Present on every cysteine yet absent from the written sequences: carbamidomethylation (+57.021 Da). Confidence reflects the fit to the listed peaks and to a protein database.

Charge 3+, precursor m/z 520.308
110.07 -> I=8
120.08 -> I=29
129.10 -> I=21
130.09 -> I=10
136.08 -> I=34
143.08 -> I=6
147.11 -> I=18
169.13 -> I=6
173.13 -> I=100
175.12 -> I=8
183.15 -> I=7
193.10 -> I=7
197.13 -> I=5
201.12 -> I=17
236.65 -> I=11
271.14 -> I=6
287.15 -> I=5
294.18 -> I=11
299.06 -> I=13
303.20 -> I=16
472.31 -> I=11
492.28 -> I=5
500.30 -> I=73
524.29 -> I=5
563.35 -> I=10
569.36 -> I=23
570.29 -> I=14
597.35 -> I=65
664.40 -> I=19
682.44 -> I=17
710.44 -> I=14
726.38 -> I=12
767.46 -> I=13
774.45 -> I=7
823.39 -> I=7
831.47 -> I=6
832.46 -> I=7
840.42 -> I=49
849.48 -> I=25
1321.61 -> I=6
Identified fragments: 147.11 (y1) | 303.20 (y3) | 563.35 (y5) | 664.40 (y6) | 849.48 (y8) | 500.30 (b4) | 597.35 (b5) | 710.44 (b6) | 767.46 (b7) | 129.10 (y1-H2O) | 130.09 (y1-NH3) | 774.45 (y7-H2O) | 831.47 (y8-H2O) | 832.46 (y8-NH3) | 287.15 (b2-NH3) | 472.31 (a4) | 569.36 (a5) | 682.44 (a6) | 169.13 (int(PV-CO)) | 197.13 (int(PV)) | 294.18 (int(PVP)) | 120.08 (imm. F)
What it could be:
1. FRPVPLGQTFIGVK (99%)
Chemical formula: C75H119N19O17
Matched intensity: 57%
Cleavages seen: 8 of 13
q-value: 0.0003
Protein match: Activating signal cointegrator 1 complex subunit 3 (NEMVEDRAFT_v1g88887, A7RPC5)
Position in protein: 681-694
Precursor neutral mass: 1557.902 Da

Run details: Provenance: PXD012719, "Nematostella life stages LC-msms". Species of origin: Nematostella vectensis. Digestion: trypsin. These spectra were measured on Q Exactive. The peak lists were processed by MaxQuant, which moves fragments of known charge to their 1+ m/z.